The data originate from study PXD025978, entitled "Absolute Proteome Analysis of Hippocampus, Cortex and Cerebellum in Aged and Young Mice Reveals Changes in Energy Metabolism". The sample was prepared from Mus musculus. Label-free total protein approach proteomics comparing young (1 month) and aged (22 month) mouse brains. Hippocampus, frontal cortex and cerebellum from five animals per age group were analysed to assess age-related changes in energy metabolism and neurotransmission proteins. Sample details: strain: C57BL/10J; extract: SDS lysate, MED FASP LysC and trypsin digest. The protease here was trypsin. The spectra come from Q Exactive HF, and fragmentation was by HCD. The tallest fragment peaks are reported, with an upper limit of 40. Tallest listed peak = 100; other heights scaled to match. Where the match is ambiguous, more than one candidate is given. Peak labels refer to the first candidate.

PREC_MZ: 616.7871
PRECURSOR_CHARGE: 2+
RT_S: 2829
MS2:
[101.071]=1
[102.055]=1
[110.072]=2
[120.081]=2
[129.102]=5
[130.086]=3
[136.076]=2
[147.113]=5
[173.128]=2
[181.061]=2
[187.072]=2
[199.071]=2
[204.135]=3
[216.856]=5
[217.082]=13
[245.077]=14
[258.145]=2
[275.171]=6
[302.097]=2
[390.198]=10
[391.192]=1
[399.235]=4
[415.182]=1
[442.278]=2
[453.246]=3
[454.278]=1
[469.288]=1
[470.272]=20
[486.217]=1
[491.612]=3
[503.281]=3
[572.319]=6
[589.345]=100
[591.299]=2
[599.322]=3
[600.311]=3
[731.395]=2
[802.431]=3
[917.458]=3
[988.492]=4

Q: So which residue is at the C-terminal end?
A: Lysine, K.

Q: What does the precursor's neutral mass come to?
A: Neutral mass: 1231.560 Da; formula: (m/z − 1.00728) × 2.

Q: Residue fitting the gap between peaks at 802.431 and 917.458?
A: Here the gap is 115.027, a match for aspartate (D) with its residue mass of 115.027.

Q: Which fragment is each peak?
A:
ion	m/z
y1	147.11
y2	204.14
y3	275.17
y4	390.20
y5	503.28
y7	731.40
y8	802.43
y9	917.46
y10	988.49
b2	245.08
y1-H2O	129.10
y1-NH3	130.09
y3-NH3	258.15
a2	217.08
internal DAD	302.10
internal DADL	415.18
immonium E	102.06

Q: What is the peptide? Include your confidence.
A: DEADADLIN(deam)AGK - 0.99

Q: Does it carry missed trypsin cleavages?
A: Zero.

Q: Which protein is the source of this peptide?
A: Succinyl-CoA:3-ketoacid coenzyme A transferase 1, mitochondrial (Oxct1, Q9D0K2), residues 357 to 368.

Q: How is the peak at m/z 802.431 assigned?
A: The peak at m/z 802.431 is y8: the last 8 residues (ADLINAGK), charge 1+.